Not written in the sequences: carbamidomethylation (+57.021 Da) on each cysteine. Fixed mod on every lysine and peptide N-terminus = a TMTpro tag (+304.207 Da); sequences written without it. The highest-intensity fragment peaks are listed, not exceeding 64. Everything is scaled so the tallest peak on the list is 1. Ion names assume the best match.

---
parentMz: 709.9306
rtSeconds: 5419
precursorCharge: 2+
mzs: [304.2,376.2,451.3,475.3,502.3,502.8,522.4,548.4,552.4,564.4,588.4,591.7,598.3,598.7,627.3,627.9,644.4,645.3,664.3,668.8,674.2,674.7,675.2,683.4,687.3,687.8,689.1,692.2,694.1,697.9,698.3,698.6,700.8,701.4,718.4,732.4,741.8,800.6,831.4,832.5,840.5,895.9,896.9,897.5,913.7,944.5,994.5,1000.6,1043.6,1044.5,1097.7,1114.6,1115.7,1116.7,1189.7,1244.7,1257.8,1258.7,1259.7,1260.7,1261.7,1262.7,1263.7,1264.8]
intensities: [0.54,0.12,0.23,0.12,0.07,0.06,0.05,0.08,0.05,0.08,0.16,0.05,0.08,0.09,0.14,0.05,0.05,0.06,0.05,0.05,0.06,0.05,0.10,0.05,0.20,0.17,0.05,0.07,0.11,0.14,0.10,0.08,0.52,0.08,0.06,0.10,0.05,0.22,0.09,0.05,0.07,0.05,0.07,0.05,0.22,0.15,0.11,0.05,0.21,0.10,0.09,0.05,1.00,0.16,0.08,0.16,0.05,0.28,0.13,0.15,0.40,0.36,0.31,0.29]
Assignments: 304.2 y2, 376.2 b1, 475.3 b2, 522.4 y9²⁺, 588.4 b3, 687.3 b4, 700.8 precursor-H2O²⁺, 732.4 y6, 800.6 b5, 831.4 y7, 832.5 y7 iso1, 913.7 b6, 944.5 y8, 1000.6 b7, 1043.6 y9, 1044.5 y9 iso1, 1097.7 b8-H2O, 1115.7 b8, 1116.7 b8 iso1, 1244.7 b9
Best match: AVLVLLSDER
Confidence: high, 90%
Alternatives: AVLVILSDER (very low, 5%)
The I/L forms fit the peaks equally well.
PTMs: only the fixed ones | Formula: C57[13C]7H112N14[15N]2O19 | Calculated monoisotopic mass: 1417.8465 Da | Matched intensity: 47% | Residues the ladder does not order: none

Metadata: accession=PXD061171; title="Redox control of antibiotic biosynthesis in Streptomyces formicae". Sample origin: Streptomyces formicae. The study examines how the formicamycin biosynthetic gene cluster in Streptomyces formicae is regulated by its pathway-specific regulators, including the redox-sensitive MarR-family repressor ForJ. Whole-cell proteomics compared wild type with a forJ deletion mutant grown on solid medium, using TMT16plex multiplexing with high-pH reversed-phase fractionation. Recorded for this sample: material: whole-cell biomass; medium: SFM agar; time: 5 days growth. Digest: trypsin. Fragmentation was carried out by CID, with Orbitrap Eclipse as the instrument. Fragment tolerance: 0.5 m/z.